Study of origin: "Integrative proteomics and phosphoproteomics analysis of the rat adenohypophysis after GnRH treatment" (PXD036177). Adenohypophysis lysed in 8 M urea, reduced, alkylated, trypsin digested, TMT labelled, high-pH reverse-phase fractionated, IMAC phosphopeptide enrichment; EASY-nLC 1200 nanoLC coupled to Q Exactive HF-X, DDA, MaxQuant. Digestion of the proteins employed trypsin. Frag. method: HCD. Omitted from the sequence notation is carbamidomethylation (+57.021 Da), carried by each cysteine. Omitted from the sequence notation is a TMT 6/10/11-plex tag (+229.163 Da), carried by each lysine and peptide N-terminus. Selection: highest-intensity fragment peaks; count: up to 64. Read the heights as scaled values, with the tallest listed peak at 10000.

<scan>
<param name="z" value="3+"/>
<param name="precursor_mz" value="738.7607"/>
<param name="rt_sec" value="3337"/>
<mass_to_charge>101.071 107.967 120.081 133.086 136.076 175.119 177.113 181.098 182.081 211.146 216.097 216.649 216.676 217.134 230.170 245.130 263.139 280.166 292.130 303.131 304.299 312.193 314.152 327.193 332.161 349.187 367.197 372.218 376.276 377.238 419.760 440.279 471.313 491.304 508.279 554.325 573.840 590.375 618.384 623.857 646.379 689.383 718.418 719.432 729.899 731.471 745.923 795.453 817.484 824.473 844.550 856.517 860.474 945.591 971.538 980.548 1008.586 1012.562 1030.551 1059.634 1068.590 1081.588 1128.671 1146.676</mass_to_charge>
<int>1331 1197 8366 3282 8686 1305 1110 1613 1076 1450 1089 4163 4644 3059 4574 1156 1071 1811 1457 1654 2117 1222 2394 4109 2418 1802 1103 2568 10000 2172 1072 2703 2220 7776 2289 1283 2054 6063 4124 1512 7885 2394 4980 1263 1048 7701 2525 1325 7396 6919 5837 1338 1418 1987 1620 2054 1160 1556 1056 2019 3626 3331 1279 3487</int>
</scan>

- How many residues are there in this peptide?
  The peptide is 15 residues long.

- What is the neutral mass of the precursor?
  The calculation (m/z − 1.00728) × 3 returns 2213.260 Da.

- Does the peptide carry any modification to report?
  None to report.

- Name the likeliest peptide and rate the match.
    QLFLITNSPFSFVDK (prob. 0.99)

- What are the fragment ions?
  101.071 = imm. Q; 120.081 = imm. F; 230.170 = intact tag; 303.131 = int. TNS; 314.152 = int. SPF-H2O; 332.161 = int. SPF; 376.276 = y1; 471.313 = b2; 491.304 = y2; 590.375 = y3; 618.384 = b3; 719.432 = y4-H2O; 731.471 = b4; 824.473 = y5; 844.550 = b5; 945.591 = b6; 971.538 = y6; 1059.634 = b7; 1068.590 = y7; 1128.671 = b8-H2O; 1146.676 = b8

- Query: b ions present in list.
  b2, b3, b4, b5, b6, b7 and b8.

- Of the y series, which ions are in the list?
  y1, y2, y3, y5, y6 and y7.

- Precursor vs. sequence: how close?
  We calculate m/z 738.7573, so the error is +4.6 ppm.